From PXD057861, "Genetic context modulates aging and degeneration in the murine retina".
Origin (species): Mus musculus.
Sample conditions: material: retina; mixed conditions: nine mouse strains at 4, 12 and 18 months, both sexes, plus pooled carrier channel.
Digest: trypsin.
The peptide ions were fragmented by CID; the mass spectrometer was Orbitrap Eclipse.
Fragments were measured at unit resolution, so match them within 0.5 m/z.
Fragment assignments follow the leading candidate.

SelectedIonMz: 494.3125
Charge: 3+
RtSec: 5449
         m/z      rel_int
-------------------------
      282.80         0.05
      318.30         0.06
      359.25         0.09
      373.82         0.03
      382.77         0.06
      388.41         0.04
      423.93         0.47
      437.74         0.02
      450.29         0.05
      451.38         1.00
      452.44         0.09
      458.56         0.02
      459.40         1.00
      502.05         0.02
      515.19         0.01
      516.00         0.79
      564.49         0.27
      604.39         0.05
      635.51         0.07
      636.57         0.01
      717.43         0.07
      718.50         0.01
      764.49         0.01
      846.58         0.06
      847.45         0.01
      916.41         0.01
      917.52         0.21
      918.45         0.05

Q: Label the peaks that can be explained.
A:
| m/z | ion |
|---|---|
| 282.80 | y2++ |
| 318.30 | y3++ |
| 359.25 | b4++ |
| 373.82 | y4-H2O++ |
| 382.77 | y4++ |
| 423.93 | b5++ |
| 450.29 | b6-H2O++ |
| 451.38 | y1+ |
| 452.44 | y1+ isotope |
| 459.40 | b6++ |
| 516.00 | b7++ |
| 564.49 | y2+ |
| 604.39 | b3+ |
| 635.51 | y3+ |
| 636.57 | y3+ isotope |
| 717.43 | b4+ |
| 718.50 | b4+ isotope |
| 764.49 | y4+ |
| 846.58 | b5+ |
| 847.45 | b5+ isotope |
| 917.52 | b6+ |
| 918.45 | b6+ isotope |

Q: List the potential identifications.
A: [+304.2071]-GELLEAIK[+304.2071] (confidence 0.85) / [+304.2071]-EEIAVALK[+304.2071] (confidence 0.10)
More than one peptide fits the precursor and some of the fragments.